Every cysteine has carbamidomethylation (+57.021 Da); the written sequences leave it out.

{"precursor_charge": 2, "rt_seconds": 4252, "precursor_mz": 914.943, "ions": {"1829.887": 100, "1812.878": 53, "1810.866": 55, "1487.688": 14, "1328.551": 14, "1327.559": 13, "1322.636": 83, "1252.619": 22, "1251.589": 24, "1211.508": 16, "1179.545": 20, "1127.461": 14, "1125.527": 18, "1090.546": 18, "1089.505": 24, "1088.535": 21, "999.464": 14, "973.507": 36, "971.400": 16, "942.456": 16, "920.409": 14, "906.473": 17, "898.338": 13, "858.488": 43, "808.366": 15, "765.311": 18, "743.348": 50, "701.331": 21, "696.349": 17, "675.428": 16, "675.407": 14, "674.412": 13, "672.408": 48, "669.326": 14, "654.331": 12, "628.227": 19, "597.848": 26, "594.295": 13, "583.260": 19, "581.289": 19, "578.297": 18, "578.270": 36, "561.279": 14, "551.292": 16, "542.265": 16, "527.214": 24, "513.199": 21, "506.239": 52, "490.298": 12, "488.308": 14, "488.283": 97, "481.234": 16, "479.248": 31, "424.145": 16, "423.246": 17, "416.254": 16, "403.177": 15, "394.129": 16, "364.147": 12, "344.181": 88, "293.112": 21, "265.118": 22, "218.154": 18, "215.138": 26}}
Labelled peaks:
y2: 218.154
y5: 488.283
y7: 672.408
y8: 858.488
y9: 973.507
y10: 1088.535
y11: 1251.589
y12: 1322.636
y13(2+): 743.348
b2: 215.138
b3: 344.181
b8: 971.400
internal YAYD: 513.199
internal EYAY: 527.214
Putative peptide: TLEYAYDDWAIAQAAK
Reliability: confident, 99%
Also possible: none in contention
Chemical formula: C84H121N19O27
Intensity explained: 36%
Bond coverage: 10 of 15
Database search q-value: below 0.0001
Observed mass: 1827.871 Da
Order not shown by the fragments: T1-L2, A10-I11, A12-A14, A15-K16

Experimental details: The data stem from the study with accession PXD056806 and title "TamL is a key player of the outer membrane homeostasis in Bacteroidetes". The origin of the sample is Flavobacterium johnsoniae. Recorded for this sample: medium: CYE medium. The sample was digested using trypsin. The peptides were measured on timsTOF Pro.